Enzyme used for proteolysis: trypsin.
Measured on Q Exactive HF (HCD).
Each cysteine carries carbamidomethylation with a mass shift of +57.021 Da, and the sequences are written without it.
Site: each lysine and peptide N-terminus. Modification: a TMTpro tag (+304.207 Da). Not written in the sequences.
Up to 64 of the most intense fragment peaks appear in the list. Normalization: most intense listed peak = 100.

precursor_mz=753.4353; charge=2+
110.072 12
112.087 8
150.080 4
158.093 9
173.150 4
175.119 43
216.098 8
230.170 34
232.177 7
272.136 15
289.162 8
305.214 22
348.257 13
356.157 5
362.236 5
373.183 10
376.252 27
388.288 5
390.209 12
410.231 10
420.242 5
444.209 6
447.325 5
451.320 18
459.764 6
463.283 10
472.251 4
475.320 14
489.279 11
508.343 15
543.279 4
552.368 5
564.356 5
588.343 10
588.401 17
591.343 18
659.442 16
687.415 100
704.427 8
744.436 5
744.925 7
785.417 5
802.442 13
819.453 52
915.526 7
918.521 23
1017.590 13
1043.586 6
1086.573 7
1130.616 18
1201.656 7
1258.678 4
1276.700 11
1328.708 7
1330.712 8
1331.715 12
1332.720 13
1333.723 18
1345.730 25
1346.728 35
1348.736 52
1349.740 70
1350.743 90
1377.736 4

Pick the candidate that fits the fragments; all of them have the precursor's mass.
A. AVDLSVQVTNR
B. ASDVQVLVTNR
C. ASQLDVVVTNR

ASQLDVVVTNR, listed as C. The matched b and y ions number 8 for A, 9 for B and 17 for C.

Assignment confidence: 99%
Peak labels: 112.087 [R-17 immonium] | 158.093 [y_1-17] | 175.119 [y_1] | 216.098 [internal SQ] | 272.136 [y_2-17] | 289.162 [y_2] | 305.214 [tag ion] | 348.257 [a_1] | 373.183 [y_3-17] | 376.252 [b_1] | 390.209 [y_3] | 444.209 [internal SQLD] | 463.283 [b_2] | 472.251 [y_4-17] | 489.279 [y_4] | 588.343 [y_5] | 591.343 [b_3] | 687.415 [y_6] | 704.427 [b_4] | 744.436 [p-18(2+)] | 744.925 [p-17(2+)] | 785.417 [y_7-17] | 802.442 [y_7] | 819.453 [b_5] | 915.526 [y_8] | 918.521 [b_6] | 1017.590 [b_7] | 1043.586 [y_9] | 1130.616 [y_10]